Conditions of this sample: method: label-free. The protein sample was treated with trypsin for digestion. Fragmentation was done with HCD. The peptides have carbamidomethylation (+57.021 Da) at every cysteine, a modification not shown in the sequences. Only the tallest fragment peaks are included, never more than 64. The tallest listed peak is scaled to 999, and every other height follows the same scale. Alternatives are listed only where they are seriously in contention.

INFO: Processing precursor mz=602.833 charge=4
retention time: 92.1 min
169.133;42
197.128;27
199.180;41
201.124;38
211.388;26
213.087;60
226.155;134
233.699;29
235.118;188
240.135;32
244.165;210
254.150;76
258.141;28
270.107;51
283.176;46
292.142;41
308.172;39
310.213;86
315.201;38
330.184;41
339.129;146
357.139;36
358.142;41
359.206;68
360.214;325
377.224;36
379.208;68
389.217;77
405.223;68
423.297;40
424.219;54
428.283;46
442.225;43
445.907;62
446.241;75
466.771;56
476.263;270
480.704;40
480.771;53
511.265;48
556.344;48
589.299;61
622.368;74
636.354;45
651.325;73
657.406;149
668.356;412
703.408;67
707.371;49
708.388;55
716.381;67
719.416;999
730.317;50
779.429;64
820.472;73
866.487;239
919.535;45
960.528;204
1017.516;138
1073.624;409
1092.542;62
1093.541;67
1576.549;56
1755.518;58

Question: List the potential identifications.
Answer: GPVYPHPVLLPN[+0.9840]GSLFPGHLAPK
Match probability: 0.99

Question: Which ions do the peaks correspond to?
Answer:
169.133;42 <int. PV-28>
197.128;27 <int. PV>
199.180;41 <?>
201.124;38 <int. SL>
211.388;26 <?>
213.087;60 <int. PN[+0.9840]>
226.155;134 <a3>
233.699;29 <?>
235.118;188 <int. PH>
240.135;32 <?>
244.165;210 <y2>
254.150;76 <b3>
258.141;28 <?>
270.107;51 <int. PN[+0.9840]G>
283.176;46 <y5^2+>
292.142;41 <int. PGH>
308.172;39 <int. GHL>
310.213;86 <int. PVL>
315.201;38 <y3>
330.184;41 <?>
339.129;146 <?>
357.139;36 <int. PN[+0.9840]GS>
358.142;41 <?>
359.206;68 <?>
360.214;325 <y7^2+>
377.224;36 <?>
379.208;68 <int. GHLA>
389.217;77 <?>
405.223;68 <int. PGHL>
423.297;40 <int. PVLL>
424.219;54 <?>
428.283;46 <y4>
442.225;43 <?>
445.907;62 <y13^3+>
446.241;75 <y13^3+ M+1>
466.771;56 <?>
476.263;270 <int. PGHLA>
480.704;40 <?>
480.771;53 <b9^2+>
511.265;48 <?>
556.344;48 <?>
589.299;61 <?>
622.368;74 <y6>
636.354;45 <?>
651.325;73 <b6>
657.406;149 <int. PHPVLL>
668.356;412 <y13^2+>
703.408;67 <?>
707.371;49 <?>
708.388;55 <?>
716.381;67 <y14-17^2+>
719.416;999 <y7>
730.317;50 <?>
779.429;64 <?>
820.472;73 <?>
866.487;239 <y8>
919.535;45 <?>
960.528;204 <b9>
1017.516;138 <?>
1073.624;409 <b10>
1092.542;62 <?>
1093.541;67 <?>
1576.549;56 <?>
1755.518;58 <?>

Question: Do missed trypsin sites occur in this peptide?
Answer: Missed sites: 0.

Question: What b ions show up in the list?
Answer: b3, b6, b9 and b10.

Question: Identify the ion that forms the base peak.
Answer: m/z 719.416 is due to y7, that is, the last 7 residues (PGHLAPK), charge 1+.

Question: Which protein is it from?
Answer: BCL-6 corepressor (BCOR, Q6W2J9), residues 677 to 699.